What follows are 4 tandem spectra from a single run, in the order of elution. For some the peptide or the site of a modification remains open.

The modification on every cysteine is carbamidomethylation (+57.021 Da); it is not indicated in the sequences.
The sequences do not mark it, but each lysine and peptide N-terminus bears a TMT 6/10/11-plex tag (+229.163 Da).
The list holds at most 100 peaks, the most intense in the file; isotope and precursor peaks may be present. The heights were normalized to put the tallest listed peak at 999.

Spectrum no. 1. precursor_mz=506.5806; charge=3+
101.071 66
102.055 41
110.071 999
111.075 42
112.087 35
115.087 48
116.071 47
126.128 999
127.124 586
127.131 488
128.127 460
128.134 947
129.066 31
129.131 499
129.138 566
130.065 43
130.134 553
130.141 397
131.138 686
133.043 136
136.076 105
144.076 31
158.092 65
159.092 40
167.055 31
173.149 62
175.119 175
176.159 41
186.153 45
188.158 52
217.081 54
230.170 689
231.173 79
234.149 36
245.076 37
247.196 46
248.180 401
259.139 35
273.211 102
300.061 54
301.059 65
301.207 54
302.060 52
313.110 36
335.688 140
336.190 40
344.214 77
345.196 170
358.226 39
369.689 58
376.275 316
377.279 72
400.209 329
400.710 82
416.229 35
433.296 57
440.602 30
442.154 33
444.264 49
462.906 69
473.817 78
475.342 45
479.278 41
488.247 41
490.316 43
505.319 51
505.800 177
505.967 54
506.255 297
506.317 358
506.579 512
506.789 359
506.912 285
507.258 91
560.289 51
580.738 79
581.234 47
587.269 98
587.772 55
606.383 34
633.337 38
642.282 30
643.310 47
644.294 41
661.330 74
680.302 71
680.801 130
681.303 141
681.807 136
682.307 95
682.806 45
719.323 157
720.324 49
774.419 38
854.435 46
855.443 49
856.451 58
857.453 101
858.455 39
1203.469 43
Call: DVCDEGNTK plus a sodium ion in place of a proton (+21.982 Da), site not determined
Probability correct: 0.90
Peak assignments: 126.13: reporter ion; 127.12: reporter ion; 127.13: reporter ion; 128.13: reporter ion; 128.13: reporter ion; 129.13: reporter ion; 129.14: reporter ion; 130.13: reporter ion; 130.14: reporter ion; 131.14: reporter ion; 133.04: C(cam) immonium; 230.17: cleaved tag; 231.17: cleaved tag iso1; 345.20: b1; 376.28: y1; 377.28: y1 iso1; 400.21: y5^2; 400.71: y5^2 iso1; 444.26: b2; 506.58: prec^3; 506.91: prec^3 iso1; 587.27: y8^2; 587.77: y8^2 iso1; 719.32: b4; 720.32: b4 iso1

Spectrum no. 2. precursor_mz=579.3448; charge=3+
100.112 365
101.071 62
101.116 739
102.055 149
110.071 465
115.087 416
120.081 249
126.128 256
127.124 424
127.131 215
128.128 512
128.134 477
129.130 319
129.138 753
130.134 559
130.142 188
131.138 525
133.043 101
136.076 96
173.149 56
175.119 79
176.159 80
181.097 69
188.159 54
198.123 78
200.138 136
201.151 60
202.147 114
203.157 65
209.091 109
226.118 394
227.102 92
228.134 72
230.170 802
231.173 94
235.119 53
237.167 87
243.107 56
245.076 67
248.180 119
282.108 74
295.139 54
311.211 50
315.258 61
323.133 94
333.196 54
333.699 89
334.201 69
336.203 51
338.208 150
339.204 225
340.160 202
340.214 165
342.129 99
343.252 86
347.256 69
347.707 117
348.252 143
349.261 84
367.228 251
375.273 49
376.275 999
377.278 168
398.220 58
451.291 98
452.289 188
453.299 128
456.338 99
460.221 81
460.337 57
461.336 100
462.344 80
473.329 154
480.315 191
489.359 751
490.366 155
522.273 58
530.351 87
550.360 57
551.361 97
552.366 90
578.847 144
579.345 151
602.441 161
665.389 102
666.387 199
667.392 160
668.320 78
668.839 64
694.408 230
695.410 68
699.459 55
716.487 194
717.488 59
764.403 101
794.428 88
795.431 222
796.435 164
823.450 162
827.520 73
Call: HLADEPQNLIK
Probability correct: 0.75
Peak assignments: 101.07: Q immonium; 102.06: E immonium; 110.07: H immonium; 126.13: reporter ion; 127.12: reporter ion; 127.13: reporter ion; 128.13: reporter ion; 128.13: reporter ion; 129.13: reporter ion; 129.14: reporter ion; 130.13: reporter ion; 130.14: reporter ion; 131.14: reporter ion; 333.70: b4^2; 334.20: b4^2 iso1; 367.23: b1; 376.28: y1; 377.28: y1 iso1; 398.22: b5^2; 480.32: b2; 489.36: y2; 490.37: y2 iso1; 551.36: b3; 579.35: prec^3; 602.44: y3; 666.39: b4; 667.39: b4 iso1; 699.46: y4-NH3; 716.49: y4; 717.49: y4 iso1; 795.43: b5; 796.44: b5 iso1; 827.52: y5-NH3

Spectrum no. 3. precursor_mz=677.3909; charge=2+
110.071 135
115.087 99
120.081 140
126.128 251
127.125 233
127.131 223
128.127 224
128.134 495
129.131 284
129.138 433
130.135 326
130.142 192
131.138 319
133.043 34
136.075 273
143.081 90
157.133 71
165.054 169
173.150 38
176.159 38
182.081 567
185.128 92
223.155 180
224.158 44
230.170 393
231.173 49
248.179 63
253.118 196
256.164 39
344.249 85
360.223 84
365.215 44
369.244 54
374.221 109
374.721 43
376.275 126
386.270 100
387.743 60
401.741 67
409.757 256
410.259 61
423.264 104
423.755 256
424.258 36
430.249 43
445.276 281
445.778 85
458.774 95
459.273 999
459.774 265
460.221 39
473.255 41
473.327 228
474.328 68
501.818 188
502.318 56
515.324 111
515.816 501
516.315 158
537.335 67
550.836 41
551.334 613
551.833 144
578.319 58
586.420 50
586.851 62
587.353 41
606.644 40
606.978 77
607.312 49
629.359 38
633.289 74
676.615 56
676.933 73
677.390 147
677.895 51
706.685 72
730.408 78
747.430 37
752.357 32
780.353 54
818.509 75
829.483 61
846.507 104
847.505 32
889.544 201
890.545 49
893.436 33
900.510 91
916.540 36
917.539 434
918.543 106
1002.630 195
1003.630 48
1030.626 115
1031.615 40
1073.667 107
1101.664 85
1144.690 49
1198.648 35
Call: RPYTVAIAAY
Probability correct: 0.99
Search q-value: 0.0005
Cleavage: one end was not made by the enzyme
Residues whose order the peaks leave open: P2-T4
Peak assignments: 115.09: internal-AA-CO; 126.13: reporter ion; 127.13: reporter ion; 127.13: reporter ion; 128.13: reporter ion; 128.13: reporter ion; 129.13: reporter ion; 129.14: reporter ion; 130.14: reporter ion; 130.14: reporter ion; 131.14: reporter ion; 136.08: Y immonium; 143.08: internal-AA; 157.13: internal-AI-CO; 182.08: y1; 185.13: internal-AI; 230.17: cleaved tag; 231.17: cleaved tag iso1; 253.12: y2; 256.16: internal-AIA; 386.27: b1; 423.76: b5^2; 424.26: b5^2 iso1; 459.27: b6^2; 459.77: b6^2 iso1; 515.82: b7^2; 516.32: b7^2 iso1; 551.33: b8^2; 551.83: b8^2 iso1; 586.85: b9^2; 587.35: b9^2 iso1; 629.36: b3-NH3; 677.39: prec^2; 677.90: prec^2 iso1; 730.41: b4-NH3; 747.43: b4; 818.51: a5; 829.48: b5-NH3; 846.51: b5; 847.51: b5 iso1; 889.54: a6; 890.55: a6 iso1; 900.51: b6-NH3; 917.54: b6; 918.54: b6 iso1; 1002.63: a7; 1003.63: a7 iso1; 1030.63: b7; 1073.67: a8; 1101.66: b8

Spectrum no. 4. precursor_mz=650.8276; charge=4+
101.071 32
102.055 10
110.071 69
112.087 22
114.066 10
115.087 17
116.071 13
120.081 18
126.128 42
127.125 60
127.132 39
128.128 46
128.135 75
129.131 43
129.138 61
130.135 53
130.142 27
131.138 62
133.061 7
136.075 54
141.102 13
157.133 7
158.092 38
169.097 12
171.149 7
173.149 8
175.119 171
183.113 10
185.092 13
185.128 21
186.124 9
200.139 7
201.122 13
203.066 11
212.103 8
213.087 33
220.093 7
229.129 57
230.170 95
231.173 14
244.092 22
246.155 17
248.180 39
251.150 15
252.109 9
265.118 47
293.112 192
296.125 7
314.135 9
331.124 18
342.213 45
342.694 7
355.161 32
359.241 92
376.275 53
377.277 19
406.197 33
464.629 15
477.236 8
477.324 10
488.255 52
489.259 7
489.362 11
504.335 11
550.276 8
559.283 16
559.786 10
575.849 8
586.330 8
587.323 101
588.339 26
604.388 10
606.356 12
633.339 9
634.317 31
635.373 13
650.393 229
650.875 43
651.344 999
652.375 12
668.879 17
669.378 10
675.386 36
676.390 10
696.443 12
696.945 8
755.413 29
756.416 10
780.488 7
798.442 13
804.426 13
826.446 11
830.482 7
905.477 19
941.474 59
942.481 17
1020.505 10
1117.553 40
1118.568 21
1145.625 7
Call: EEVPAADLSDQVPDTES(-h2o)ETK
Probability correct: 0.55
Runners-up: EEVPAADLSDQVPDTESE(-h2o)TK (confidence 0.30)
From protein: Complement C3 (C3, Q2UVX4)
Peak assignments under the best match: 101.07: Q immonium; 102.06: E immonium; 126.13: reporter ion; 127.13: reporter ion; 127.13: reporter ion; 128.13: reporter ion; 128.14: reporter ion; 129.13: reporter ion; 129.14: reporter ion; 130.14: reporter ion; 130.14: reporter ion; 131.14: reporter ion; 230.17: cleaved tag; 231.17: cleaved tag iso1; 296.13: internal-PDT-H2O; 314.14: internal-PDT; 331.12: internal-SDQ; 355.16: internal-PAAD; 376.28: y1; 377.28: y1 iso1; 477.32: y2; 488.26: b2; 489.26: b2 iso1; 550.28: y8-H2O^2; 559.28: y8^2; 559.79: y8^2 iso1; 587.32: b3; 675.39: y4; 676.39: y4 iso1; 755.41: b5; 756.42: b5 iso1; 804.43: y5; 826.45: b6; 905.48: y6; 941.47: b7; 942.48: b7 iso1; 1020.51: y7; 1117.55: y8

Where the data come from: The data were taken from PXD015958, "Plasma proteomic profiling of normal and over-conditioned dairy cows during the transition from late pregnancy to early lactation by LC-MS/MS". The sample derives from Bos taurus. Sample conditions: strain: Holstein; material: blood plasma. Protease for the digest: trypsin. Which instrument? Q Exactive Plus.